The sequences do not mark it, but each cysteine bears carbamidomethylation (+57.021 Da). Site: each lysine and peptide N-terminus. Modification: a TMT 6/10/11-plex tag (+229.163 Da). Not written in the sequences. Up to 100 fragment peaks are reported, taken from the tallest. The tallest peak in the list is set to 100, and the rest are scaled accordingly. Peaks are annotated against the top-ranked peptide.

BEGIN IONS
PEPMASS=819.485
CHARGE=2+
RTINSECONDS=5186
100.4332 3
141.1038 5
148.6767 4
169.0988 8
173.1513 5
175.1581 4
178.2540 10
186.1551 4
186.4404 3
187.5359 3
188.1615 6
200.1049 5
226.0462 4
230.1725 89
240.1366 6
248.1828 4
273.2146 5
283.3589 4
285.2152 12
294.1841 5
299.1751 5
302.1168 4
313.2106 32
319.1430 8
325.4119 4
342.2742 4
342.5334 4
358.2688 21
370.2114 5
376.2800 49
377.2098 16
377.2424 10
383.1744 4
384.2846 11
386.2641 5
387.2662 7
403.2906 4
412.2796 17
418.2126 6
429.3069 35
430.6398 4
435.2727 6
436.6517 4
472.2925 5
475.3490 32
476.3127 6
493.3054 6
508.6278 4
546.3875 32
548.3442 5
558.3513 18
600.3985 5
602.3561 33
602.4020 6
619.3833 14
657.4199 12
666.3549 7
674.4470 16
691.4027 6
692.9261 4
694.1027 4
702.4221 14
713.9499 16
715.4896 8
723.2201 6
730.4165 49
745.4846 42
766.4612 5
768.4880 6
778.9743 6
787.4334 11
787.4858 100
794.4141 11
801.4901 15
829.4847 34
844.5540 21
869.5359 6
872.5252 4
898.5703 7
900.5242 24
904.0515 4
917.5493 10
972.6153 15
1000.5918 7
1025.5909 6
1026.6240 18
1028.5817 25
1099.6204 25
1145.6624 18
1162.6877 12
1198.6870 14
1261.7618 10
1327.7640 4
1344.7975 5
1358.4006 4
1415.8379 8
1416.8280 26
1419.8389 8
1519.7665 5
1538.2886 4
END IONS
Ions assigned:
376.2800  y1 +K
475.3490  y2 +V
546.3875  y3 +A
674.4470  y4 +Q
745.4846  y5 +A
844.5540  y6 +V
972.6153  y7 +Q
1162.6877  y8 +W(+3.99)
1261.7618  y9 +V
377.2098  b1 +M(+15.99)
666.3549  b3 +VW(+3.99)
794.4141  b4 +Q
358.2688  y1-H2O
657.4199  y4-NH3
1145.6624  y8-NH3
412.2796  b2-CH4SO
602.3561  b3-CH4SO
730.4165  b4-CH4SO
829.4847  b5-CH4SO
900.5242  b6-CH4SO
1028.5817  b7-CH4SO
1099.6204  b8-CH4SO
1198.6870  b9-CH4SO
787.4858  parent-CH4SO^2
299.1751  int. QVA
370.2114  int. VAQA
418.2126  int. VW(+3.99)Q
230.1725  intact tag
Candidate: M(+15.99)VW(+3.99)QVAQAVK
Probability: 90%
Modifications: oxidation on M1 and oxidation to kynurenine on W3
Theoretical neutral mass: 1636.9376 Da
Share of listed intensity explained: 58%
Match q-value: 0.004
Protein's organism: Desulfitobacterium hafniense
Stretches of unproven order: none

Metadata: The sample is from Desulfitobacterium hafniense DCB-2. Conditions of this sample: strain: DCB-2; material: cells; extract: OFF-Gel peptide fraction; fraction: 12. enzyme=trypsin. Acquisition details: instrument Orbitrap Fusion Lumos, fragmentation HCD.